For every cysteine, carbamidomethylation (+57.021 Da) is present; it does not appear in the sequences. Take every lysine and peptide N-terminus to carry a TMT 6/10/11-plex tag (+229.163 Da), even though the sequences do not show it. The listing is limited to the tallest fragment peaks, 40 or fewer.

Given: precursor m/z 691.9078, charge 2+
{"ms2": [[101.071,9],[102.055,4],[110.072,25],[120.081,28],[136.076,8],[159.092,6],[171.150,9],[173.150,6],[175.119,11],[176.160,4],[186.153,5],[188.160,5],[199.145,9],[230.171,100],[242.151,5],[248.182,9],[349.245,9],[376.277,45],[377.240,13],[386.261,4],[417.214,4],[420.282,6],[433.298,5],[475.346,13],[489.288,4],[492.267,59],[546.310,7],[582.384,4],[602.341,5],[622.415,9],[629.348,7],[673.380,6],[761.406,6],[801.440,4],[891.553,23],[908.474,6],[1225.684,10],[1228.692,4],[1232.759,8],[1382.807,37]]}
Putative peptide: FDPTAFVK, firm, 99%
PTMs: only the fixed ones | Calculated mass: 1381.8011 Da | Mass error: -0.1 ppm | Share of listed intensity explained: 65% | Backbone bonds with an ion: 5 of 7 | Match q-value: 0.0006 | Species: Homo sapiens | Residues whose order the peaks leave open: P3-A5
Ions assigned: 376.28 y1, 475.35 y2, 622.42 y3, 891.55 y6, 377.24 b1, 492.27 b2, 761.41 b5, 908.47 b6, 349.25 a1, 1382.81 precursor, 417.21 internal PTAF, 120.08 imm(F), 230.17 cleaved tag

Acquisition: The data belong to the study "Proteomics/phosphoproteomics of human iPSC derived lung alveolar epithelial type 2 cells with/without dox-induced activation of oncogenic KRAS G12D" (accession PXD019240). Sample organism: Homo sapiens. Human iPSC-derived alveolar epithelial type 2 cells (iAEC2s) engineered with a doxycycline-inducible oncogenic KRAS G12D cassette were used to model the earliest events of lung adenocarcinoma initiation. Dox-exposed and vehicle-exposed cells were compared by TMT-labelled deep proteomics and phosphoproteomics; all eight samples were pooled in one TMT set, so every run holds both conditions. Sample details: strain: iPSC line with NKX2-1 GFP and SFTPC tdTomato reporters; material: iPSC-derived alveolar epithelial type 2 cells; genotype: doxycycline-inducible KRAS G12D in AAVS1; extract: whole proteome; tmt mix: doxycycline vs vehicle. Digestion was done with trypsin. MS/MS acquired on Q Exactive HF-X. Note that fragments of known charge are reported as if singly charged.